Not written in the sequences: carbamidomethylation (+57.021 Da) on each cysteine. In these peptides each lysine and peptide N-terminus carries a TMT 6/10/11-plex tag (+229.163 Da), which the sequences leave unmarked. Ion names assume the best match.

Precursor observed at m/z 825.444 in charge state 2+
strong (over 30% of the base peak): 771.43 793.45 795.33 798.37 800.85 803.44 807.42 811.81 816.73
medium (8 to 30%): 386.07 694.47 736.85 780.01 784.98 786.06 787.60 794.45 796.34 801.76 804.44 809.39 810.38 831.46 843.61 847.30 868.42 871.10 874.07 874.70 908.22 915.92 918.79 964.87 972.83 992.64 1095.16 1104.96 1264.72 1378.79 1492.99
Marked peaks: 918.79: y_8; 1264.72: y_10; 992.64: b_5; 1378.79: b_9; 816.73: p-H2O 2+
Peptide call: RWCLFPTSTPR, highly likely
Mods: only the fixed ones | Share of listed intensity explained: 16% | Source protein: Bifunctional arginine demethylase and lysyl-hydroxylase JMJD6 (JMJD6, Q6NYC1) | Location: 205-215 | Organism: Homo sapiens | Order not shown by the fragments: W2-C3, L4-F5, P6-T9, P10-R11

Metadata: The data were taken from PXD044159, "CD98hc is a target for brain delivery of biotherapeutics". The sample was sourced from Homo sapiens. For digestion, trypsin was used. Tandem mass spectra were obtained on Orbitrap Fusion by means of CID fragmentation. Fragments were measured at unit resolution, so match them within 0.5 m/z.